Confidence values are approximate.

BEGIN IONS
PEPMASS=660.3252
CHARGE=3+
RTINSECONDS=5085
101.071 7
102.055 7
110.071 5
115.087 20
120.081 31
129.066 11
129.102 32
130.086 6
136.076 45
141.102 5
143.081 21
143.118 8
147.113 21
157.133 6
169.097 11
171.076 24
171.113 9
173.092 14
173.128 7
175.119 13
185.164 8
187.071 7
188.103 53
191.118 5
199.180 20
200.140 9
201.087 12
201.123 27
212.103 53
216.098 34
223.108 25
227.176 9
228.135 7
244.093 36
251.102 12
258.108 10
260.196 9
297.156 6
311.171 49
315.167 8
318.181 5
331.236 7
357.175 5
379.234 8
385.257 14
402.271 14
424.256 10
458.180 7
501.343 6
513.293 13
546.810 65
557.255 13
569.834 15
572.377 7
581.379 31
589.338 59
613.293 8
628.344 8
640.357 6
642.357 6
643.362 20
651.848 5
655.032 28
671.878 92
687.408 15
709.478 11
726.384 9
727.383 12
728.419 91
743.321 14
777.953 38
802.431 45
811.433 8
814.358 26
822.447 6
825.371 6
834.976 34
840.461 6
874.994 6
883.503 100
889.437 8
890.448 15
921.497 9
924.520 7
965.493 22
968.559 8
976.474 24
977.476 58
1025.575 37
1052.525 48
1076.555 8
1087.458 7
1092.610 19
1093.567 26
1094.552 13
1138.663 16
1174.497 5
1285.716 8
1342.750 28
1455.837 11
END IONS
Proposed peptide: AEEQVADAISYDDAVAALK
Confidence: very high, 99%
Next best: n/a
Calculated mass: 1977.9531 Da; Mass error: +0.3 ppm; Share of listed intensity explained: 19%; Cleavages seen: 14 of 18; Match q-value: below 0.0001; Protein's organism: Bacteroides intestinalis; Observed mass: 1977.954 Da; Order not fixed by the main ion series: A1-E2, E3-V5, A6-D7
Assigned peaks:
147.11,y1
260.20,y2
331.24,y3
402.27,y4
501.34,y5
572.38,y6
687.41,y7
802.43,y8
965.49,y9
1052.53,y10
201.09,b2
557.26,b5
743.32,b7
814.36,b8
129.10,y1-H2O
130.09,y1-NH3
173.09,a2
101.07,imm. Q
102.06,imm. E
136.08,imm. Y
Apparently also in the isolation window: NTPNVIGFLGGSDKPVPLR (3+, m/z 661.03): y1 175.12, b2 216.10, y3 385.26, y5 581.38, y9 968.56, y10 1025.58, y11 1138.66, y13 1342.75, y14 1455.84

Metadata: Enzymatic digestion was performed using trypsin. Precursors were fragmented using HCD; instrument: Orbitrap Exploris 480.